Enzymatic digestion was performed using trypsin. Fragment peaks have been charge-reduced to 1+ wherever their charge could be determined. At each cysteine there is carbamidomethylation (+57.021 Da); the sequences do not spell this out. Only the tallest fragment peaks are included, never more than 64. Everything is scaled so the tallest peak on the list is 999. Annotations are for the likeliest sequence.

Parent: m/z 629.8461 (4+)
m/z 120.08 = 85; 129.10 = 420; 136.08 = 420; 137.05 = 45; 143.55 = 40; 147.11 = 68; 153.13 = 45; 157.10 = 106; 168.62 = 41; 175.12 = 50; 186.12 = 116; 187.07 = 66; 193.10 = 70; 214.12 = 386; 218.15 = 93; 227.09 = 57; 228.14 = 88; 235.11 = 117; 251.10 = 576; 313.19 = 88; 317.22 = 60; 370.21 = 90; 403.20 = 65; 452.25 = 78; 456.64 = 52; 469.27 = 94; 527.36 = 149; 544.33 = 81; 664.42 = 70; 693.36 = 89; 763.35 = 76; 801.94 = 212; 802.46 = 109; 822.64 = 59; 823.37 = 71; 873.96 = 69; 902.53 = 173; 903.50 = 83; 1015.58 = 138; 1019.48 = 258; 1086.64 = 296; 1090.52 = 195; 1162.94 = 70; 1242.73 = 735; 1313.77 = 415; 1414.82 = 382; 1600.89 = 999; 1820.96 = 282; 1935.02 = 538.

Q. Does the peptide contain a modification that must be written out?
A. No modification to report.

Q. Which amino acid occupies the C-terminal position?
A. K, that is, lysine.

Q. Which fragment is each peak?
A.
ion	m/z
y1 +K	147.11
y2 +A	218.15
y3 +V	317.22
y5 +PL	527.36
y6 +H	664.42
y8 +TH	902.53
y10 +AL	1086.64
y12 +GV	1242.73
y13 +A	1313.77
y14 +T	1414.82
y16 +GE	1600.89
y18 +GY	1820.96
y19 +N	1935.02
b2 +GV	157.10
b4 +VN	370.21
b5 +V	469.27
y17-17^2	873.96
b5-17	452.25
a2	129.10
internal-VN-28	186.12
internal-GE	187.07
internal-VN	214.12
internal-IN	228.14
internal-VVN	313.19
immonium Y	136.08

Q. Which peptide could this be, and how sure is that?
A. GVVNVINGYGETAGVALTHHPLVAK
Est. probability: 99%
Alternatives: -

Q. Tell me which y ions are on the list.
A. y1, y2, y3, y5, y6, y8, y10, y12, y13, y14, y16, y18 and y19.